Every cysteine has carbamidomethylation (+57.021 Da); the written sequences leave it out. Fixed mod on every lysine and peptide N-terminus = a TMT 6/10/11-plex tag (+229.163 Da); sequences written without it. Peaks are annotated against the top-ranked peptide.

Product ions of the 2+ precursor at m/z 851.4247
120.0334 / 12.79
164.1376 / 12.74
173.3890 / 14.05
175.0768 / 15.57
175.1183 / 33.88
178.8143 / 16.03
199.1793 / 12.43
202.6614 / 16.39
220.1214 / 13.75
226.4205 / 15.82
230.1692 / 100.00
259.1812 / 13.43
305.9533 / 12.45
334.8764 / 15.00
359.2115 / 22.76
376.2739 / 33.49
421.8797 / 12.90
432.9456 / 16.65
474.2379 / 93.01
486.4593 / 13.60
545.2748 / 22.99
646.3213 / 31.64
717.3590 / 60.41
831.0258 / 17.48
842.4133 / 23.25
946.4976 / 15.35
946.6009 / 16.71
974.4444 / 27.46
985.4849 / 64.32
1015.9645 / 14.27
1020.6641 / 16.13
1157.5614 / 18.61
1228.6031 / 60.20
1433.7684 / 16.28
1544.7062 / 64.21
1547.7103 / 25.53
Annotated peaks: 175.1183 [y1 +R]; 985.4849 [y9]; 1157.5614 [y11 +TA]; 1228.6031 [y12 +A]; 359.2115 [b1 +E]; 474.2379 [b2 +D]; 545.2748 [b3 +A]; 646.3213 [b4 +T]; 717.3590 [b5 +A]; 974.4444 [b7 +PC]; 842.4133 [p-H2O^2]; 230.1692 [whole tag]
Interpretation: EDATAPCPSQLGAR
Reliability: very strong
Theoretical neutral mass: 1700.8355 Da | Error: -0.4 ppm | Backbone bonds with an ion: 7 of 13 | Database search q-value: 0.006 | Protein's organism: Chlamydomonas reinhardtii | Measured neutral mass: 1700.835 Da

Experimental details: This sample is of Chlamydomonas reinhardtii origin. Experimental condition: method: TMT 6-plex, Q Exactive Plus. The proteins had been digested by trypsin. Fragment ions were generated by HCD.